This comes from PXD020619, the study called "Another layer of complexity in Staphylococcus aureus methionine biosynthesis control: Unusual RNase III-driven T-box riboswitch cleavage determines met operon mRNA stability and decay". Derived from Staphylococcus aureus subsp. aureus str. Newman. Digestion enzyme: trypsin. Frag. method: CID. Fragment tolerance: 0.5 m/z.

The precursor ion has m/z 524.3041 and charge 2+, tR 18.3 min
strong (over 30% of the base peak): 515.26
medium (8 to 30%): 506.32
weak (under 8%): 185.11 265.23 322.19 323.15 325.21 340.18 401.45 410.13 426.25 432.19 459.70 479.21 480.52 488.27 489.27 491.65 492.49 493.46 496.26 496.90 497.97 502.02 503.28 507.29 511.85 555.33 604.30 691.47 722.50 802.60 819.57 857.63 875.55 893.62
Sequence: EVQK[Label:13C(6)15N(2)]ETGIK[Label:13C(6)15N(2)] 99%
Modifications: a heavy SILAC label on K4 and a heavy SILAC label on K9
Monoisotopic mass: 1046.5943 Da
Precursor mass error: -0.6 ppm
Share of listed intensity explained: 65%
Backbone bonds with an ion: 4 of 8
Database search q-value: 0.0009
Protein: Glutamate--tRNA ligase (gltX, A6QEI0)
Location: 435-443
Organism: Staphylococcus aureus
Residues the ladder does not order: K4-E5, T6-K9
Matched peaks:
340.18 → b(3)-NH3
401.45 → y(7)-H2O++
426.25 → y(4)
459.70 → y(8)++
515.26 → precursor-H2O++
691.47 → y(6)
819.57 → y(7)